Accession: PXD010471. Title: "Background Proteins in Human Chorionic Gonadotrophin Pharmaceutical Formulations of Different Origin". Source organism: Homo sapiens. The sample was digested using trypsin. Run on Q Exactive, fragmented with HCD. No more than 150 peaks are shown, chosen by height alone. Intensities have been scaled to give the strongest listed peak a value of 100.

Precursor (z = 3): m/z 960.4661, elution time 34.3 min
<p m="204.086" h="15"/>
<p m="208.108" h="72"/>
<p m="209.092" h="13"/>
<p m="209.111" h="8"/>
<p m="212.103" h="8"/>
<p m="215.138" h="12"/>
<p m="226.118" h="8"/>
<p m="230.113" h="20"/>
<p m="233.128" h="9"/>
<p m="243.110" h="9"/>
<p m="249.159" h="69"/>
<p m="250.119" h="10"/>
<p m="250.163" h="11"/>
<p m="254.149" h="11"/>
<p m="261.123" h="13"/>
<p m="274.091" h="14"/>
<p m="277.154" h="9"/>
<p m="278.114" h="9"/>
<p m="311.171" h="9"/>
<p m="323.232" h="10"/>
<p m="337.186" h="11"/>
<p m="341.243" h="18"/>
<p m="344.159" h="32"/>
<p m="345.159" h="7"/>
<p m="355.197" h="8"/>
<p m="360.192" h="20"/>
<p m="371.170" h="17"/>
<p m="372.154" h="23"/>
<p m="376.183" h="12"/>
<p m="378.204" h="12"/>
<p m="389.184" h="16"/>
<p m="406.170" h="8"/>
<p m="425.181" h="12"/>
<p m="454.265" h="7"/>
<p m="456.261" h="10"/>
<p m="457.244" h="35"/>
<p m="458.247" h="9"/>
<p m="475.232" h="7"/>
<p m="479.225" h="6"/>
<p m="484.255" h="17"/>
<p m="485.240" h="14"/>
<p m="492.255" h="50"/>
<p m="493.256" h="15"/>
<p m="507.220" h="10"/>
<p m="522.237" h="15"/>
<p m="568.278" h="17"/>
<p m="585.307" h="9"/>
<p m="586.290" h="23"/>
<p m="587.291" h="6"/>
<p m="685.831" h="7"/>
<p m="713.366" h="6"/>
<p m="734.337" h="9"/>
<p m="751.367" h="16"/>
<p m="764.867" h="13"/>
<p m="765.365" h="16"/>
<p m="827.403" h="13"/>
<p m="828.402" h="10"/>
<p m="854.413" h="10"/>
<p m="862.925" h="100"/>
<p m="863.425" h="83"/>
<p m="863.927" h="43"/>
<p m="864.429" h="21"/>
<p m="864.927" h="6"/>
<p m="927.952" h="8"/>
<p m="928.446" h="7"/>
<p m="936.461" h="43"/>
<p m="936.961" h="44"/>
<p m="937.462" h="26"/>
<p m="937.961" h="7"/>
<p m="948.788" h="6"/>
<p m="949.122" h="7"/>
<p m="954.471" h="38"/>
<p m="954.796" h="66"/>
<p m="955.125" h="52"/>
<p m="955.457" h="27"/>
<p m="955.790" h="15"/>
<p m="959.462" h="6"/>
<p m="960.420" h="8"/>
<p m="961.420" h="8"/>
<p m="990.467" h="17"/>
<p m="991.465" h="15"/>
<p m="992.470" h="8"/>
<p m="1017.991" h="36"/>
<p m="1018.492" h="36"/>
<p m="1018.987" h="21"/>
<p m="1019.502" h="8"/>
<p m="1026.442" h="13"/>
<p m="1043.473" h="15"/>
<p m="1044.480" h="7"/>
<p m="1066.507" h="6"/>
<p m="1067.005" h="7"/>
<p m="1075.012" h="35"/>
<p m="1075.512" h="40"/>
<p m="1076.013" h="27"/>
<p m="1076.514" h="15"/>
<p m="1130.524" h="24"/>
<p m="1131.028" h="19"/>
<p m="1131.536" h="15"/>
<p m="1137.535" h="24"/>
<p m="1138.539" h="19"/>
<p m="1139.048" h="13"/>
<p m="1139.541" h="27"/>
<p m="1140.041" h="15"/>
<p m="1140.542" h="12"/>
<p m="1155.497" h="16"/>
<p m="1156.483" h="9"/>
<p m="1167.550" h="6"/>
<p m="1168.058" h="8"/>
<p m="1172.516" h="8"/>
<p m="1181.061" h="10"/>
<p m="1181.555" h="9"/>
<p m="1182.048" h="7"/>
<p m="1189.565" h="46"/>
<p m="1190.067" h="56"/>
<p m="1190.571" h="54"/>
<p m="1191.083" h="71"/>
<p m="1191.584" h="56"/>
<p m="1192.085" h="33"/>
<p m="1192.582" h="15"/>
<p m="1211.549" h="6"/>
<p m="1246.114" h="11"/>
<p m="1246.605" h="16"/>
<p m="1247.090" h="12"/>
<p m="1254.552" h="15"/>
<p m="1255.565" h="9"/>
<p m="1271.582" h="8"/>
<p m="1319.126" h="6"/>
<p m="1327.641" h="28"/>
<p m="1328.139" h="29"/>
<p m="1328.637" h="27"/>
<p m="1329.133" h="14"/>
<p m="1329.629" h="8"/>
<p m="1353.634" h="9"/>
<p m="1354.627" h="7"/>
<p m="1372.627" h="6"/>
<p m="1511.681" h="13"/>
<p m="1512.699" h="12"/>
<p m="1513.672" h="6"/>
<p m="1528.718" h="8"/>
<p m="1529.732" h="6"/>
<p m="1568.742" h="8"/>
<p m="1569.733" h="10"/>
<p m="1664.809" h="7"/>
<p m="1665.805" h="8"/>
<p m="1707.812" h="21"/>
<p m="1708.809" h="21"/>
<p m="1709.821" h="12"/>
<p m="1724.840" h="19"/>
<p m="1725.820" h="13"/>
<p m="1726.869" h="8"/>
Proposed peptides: {"QPYITQNYFPVGTVVEYECRPGYR": 0.99}
PTMs: none; Elemental formula: C132H191N33O38S; Calculated monoisotopic mass: 2878.3748 Da; Precursor mass error: +0.6 ppm; Explained intensity: 75%; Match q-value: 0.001; Source protein: Complement decay-accelerating factor (CD55, P08174); Precursor neutral mass: 2878.376 Da
Interpreted peaks:
492.255	y4+
751.367	y6+
376.183	y6++
1043.473	y8+
522.237	y8++
1172.516	y9+
1271.582	y10+
685.831	y11++
1528.718	y13+
764.867	y13++
1724.840	y15+
862.925	y15++
936.461	y16++
1017.991	y17++
1075.012	y18++
1189.565	y20++
1246.114	y21++
1327.641	y22++
226.118	b2+
389.184	b3+
475.232	y4-NH3+
734.337	y6-NH3+
1026.442	y8-NH3+
1155.497	y9-NH3+
1254.552	y10-NH3+
1353.634	y11-NH3+
1511.681	y13-NH3+
1707.812	y15-NH3+
854.413	y15-NH3++
927.952	y16-NH3++
1066.507	y18-NH3++
1130.524	y19-NH3++
1181.061	y20-NH3++
1319.126	y22-NH3++
208.108	b2-H2O+
209.092	b2-NH3+
371.170	b3-H2O+
372.154	b3-NH3+
484.255	b4-H2O+
485.240	b4-NH3+
585.307	b5-H2O+
586.290	b5-NH3+
713.366	b6-H2O+
827.403	b7-H2O+
990.467	b8-H2O+
1137.535	b9-H2O+
954.471	parent-H2O+++
212.103	internal TQ-H2O
215.138	internal IT
230.113	internal TQ
233.128	internal PY-CO
243.110	internal QN
249.159	internal YI-CO
250.119	internal NY-CO
254.149	internal PVG
261.123	internal PY
277.154	internal YI
278.114	internal NY
344.159	internal TQN
355.197	internal PVGT
360.192	internal YIT-H2O
378.204	internal YIT
406.170	internal QNY
425.181	internal NYF
454.265	internal PVGTV
457.244	internal ITQN
507.220	internal TQNY
209.111	b2-H2O+ M+1
250.163	internal YI-CO M+1
345.159	internal TQN M+1
458.247	internal ITQN M+1
493.256	y4+ M+1
587.291	b5-NH3+ M+1
765.365	y13++ M+1
828.402	b7-H2O+ M+1
863.425	y15++ M+1
863.927	y15++ M+2
864.429	y15++ M+3
928.446	y16-NH3++ M+1
936.961	y16++ M+1
937.462	y16++ M+2
937.961	y16++ M+3
991.465	b8-H2O+ M+1
992.470	b8-H2O+ M+2
1018.492	y17++ M+1
1018.987	y17++ M+2
1044.480	y8+ M+1
1067.005	y18-NH3++ M+1
1075.512	y18++ M+1
1076.013	y18++ M+2
1076.514	y18++ M+3
1131.028	y19-NH3++ M+1
1131.536	y19-NH3++ M+2
1138.539	b9-H2O+ M+1
1181.555	y20-NH3++ M+1
1182.048	y20-NH3++ M+2
1190.067	y20++ M+1
1190.571	y20++ M+2
1246.605	y21++ M+1
1255.565	y10-NH3+ M+1
1328.139	y22++ M+1
1328.637	y22++ M+2
1329.133	y22++ M+3
1354.627	y11-NH3+ M+1
1529.732	y13+ M+1
1708.809	y15-NH3+ M+1
1709.821	y15-NH3+ M+2